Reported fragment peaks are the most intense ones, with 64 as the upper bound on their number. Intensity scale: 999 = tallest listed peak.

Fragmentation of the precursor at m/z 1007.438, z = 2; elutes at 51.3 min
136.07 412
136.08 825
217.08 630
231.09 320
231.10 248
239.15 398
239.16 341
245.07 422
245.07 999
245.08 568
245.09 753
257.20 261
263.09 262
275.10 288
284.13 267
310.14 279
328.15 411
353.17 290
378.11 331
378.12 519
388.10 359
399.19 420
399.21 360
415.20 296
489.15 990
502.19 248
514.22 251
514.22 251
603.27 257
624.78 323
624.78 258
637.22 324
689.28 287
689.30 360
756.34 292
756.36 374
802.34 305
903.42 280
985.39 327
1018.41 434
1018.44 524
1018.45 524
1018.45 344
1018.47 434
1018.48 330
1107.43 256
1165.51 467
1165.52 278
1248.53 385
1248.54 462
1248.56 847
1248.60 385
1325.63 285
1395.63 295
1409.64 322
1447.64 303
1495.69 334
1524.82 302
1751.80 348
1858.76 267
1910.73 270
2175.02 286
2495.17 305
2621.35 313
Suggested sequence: FPTEADLEDFTEAAVDED (prob. 90%)
Formula: C87H124N18O37
Monoisotopic mass: 2012.8375 Da
Bond coverage: 6 of 17
Protein match: Amyloid beta precursor like protein 2 (APLP2, Q06481)
Residues: 240-257
Taxon: Homo sapiens
Measured neutral mass: 2012.861 Da
Residues the ladder does not order: F1-E8, T11-E12, A13-V15, E17-D18
What each peak is: 245.07 (y2-H2O), 263.09 (y2), 378.12 (y3), 756.36 (b7-H2O), 903.42 (b8), 1018.44 (b9), 1165.51 (b10), 1248.54 (b11-H2O), 1395.63 (b12), 1751.80 (b16)

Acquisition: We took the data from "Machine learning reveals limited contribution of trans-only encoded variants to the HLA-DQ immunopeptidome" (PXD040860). In terms of species, the sample is from Homo sapiens. Sample conditions: run type: fraction series; strain: IHW09004; material: HLA-homozygous B lymphoblastoid cells; medium: RPMI with 15% fetal bovine serum and sodium pyruvate; extract: HLA-DQ-bound peptides (SPVL3 antibody affinity eluate); fraction: RP-HPLC fraction 26. Protease treatment was omitted before the peptides were measured. Instrument | TripleTOF 5600.